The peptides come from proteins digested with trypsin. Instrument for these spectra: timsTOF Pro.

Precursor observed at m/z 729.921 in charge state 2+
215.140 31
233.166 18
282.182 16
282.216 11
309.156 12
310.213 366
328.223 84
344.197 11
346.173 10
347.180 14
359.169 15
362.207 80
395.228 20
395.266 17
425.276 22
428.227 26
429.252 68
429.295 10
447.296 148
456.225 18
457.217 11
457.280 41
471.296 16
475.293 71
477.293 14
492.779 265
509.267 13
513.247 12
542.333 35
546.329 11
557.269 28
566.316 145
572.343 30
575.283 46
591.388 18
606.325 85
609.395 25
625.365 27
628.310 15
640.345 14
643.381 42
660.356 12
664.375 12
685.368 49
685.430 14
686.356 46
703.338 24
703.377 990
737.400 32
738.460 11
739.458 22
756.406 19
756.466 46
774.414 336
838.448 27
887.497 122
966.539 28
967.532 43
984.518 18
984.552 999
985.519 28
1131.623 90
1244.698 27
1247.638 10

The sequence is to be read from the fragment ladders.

From precursor m/z 729.921 and charge 2+, the neutral mass comes to 1457.827 Da.

From the C-terminus, the y series, with water plus one proton (19.018) as its origin:
y ion 395.228: +376.210 = a stretch that the mass alone does not identify
y ion 509.267: +114.039 = N
y ion 606.325: +97.058 = P
y ion 703.377: +97.052 = P
y ion 774.414: +71.037 = A
y ion 887.497: +113.083 = L/I
y ion 984.552: +97.055 = P
y ion 1131.623: +147.071 = F
y ion 1244.698: +113.075 = L/I
Last y ion to MH+: 214.14 = possibly L/I + T

The b ladder begins at 1.007 (a proton) and is read from the N-terminus:
b2 215.140: +214.133 = possibly L/I + T
b3 328.223: +113.083 = L/I
b4 475.293: +147.070 = F
b5 572.343: +97.050 = P
b6 685.430: +113.087 = L/I
b7 756.466: +71.036 = A

Partial sequence: [214.133 Da]LFPLAPPN[376.210 Da]. I and L are not distinguished.

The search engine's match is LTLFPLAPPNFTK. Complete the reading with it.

214.133 = LT (calculated 214.132)
376.210 = FTK (calculated 376.211)
Whole peptide: calculated 1457.828 Da, measured 1457.827.

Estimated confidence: 0.99
Matched peaks: 984.552 y9; 703.377 y6; 310.213 b3-H2O; 774.414 y7; 492.779 y9++; 447.296 a4; 566.316 y10++; 887.497 y8; 1131.623 y10; 606.325 y5; 328.223 b3; 362.207 TLF internal; 475.293 b4; 429.252 FPLA internal; 685.368 y6-H2O; 686.356 y6-NH3; 756.466 b7; 967.532 y9-NH3; 457.280 b4-H2O; 215.140 b2; 572.343 b5; 966.539 y9-H2O; 557.269 PPNFT internal; 1244.698 y11; 395.228 y3; 756.406 y7-H2O; 456.225 PPNF internal; 282.182 PLA internal; 471.296 LFPL internal; 359.169 PNF internal; 685.430 b6; 509.267 y4; 664.375 y12-H2O++; 309.156 PPN internal; 738.460 b7-H2O; 344.197 TLF-H2O internal